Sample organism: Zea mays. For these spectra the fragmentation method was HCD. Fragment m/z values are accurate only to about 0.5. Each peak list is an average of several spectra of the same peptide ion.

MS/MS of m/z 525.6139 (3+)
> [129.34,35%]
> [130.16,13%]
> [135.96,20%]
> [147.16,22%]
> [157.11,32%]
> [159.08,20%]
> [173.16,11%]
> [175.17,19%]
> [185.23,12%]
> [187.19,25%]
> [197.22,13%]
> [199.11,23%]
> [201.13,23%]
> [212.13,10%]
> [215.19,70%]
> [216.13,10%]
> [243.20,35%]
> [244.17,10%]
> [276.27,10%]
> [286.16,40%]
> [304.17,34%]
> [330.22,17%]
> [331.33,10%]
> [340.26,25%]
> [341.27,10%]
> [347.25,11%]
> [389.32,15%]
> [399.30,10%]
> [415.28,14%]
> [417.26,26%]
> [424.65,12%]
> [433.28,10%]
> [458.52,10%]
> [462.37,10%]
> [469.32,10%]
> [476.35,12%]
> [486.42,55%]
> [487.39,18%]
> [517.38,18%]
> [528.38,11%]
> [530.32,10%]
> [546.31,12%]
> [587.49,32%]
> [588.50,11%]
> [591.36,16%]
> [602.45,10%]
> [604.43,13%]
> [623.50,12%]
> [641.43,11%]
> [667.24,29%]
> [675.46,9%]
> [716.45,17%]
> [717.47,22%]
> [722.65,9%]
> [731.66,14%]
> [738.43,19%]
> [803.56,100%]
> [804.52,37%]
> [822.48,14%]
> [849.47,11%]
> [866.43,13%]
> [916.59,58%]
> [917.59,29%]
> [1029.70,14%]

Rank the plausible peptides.
LESSEIISETPNKK
Confidence in the match: secure

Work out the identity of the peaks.
- y1, 147.16
- y3, 389.32
- y4, 486.42
- y5, 587.49
- y6, 716.45
- y7, 803.56
- y8, 916.59
- y9, 1029.70
- y11(2+), 623.50
- y12(2+), 667.24
- y13(2+), 731.66
- b2, 243.20
- b3, 330.22
- b4, 417.26
- b5, 546.31
- y4-17, 469.32
- b4-18, 399.30
- b6-18, 641.43
- a2, 215.19
- y4+i, 487.39
- y5+i, 588.50
- y7+i, 804.52
- y8+i, 917.59

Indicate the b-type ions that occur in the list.
b2, b3, b4 and b5.

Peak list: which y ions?
y1, y3, y4, y5, y6, y7, y8, y9, y11, y12 and y13.